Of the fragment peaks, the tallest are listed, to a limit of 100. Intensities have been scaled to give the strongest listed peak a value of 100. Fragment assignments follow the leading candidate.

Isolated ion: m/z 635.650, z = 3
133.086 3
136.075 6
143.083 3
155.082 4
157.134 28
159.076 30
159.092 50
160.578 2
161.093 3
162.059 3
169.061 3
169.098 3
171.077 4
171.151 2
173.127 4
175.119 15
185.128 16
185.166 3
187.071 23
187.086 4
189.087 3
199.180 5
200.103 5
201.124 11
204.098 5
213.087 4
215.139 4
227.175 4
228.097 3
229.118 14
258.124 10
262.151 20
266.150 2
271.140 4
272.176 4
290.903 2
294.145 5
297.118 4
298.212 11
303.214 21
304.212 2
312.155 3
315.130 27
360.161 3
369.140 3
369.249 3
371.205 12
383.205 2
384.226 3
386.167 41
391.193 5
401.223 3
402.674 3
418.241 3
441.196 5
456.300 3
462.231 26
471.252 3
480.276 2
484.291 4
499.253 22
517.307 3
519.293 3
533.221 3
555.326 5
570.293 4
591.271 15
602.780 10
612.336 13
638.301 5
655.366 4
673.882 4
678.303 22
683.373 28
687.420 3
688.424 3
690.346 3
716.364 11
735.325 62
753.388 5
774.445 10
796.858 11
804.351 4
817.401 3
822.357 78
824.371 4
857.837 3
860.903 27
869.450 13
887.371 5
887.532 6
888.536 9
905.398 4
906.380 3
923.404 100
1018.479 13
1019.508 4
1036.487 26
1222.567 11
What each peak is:
175.12: y1 +R
262.15: y2 +S
391.19: y3 +E
462.23: y4 +A
591.27: y5 +E
678.30: y6 +S
735.33: y7 +G
822.36: y8 +S
923.40: y9 +T
1036.49: y10 +L
1222.57: y11 +W
187.07: b2 +DA
315.13: b3 +Q
386.17: b4 +A
499.25: b5 +I
612.34: b6 +L
683.37: b7 +A
869.45: b8 +W
804.35: y8-H2O
402.67: y8-H2O++
905.40: y9-H2O
906.38: y9-NH3
1018.48: y10-H2O
602.78: y11-H2O++
638.30: y12-H2O++
169.06: b2-H2O
297.12: b3-H2O
369.14: b4-NH3
159.08: a2
471.25: a5
157.13: int. AI-CO
161.09: int. TS-CO
171.08: int. TS-H2O
185.13: int. AI
189.09: int. TS
199.18: int. IL-CO
200.10: int. AQ
215.14: int. LT
227.18: int. IL
258.12: int. AW
271.14: int. AQA
298.21: int. AIL
369.25: int. AILA
371.21: int. LAW
384.23: int. AQAI
484.29: int. ILAW
159.09: Imm-W
Peptide matches:
- DAQAILAWLTSGSEAESR: very high
PTMs: none | Share of listed intensity explained: 75% | Cleavages seen: 16 of 17 | Protein: Phosphoglucomutase/phosphomannomutase alpha/beta/alpha domain I (Pden_4824, A1BBJ1) | Position in protein: 407-424 | Protein's organism: Paracoccus denitrificans | Order not shown by the fragments: D1-A2

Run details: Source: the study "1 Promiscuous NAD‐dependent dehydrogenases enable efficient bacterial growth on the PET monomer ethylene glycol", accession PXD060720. The biological source of the sample is Paracoccus denitrificans SD1. Sample conditions: material: cells. Proteins were digested with trypsin. MS instrument: Orbitrap Exploris 480 | fragmentation: HCD.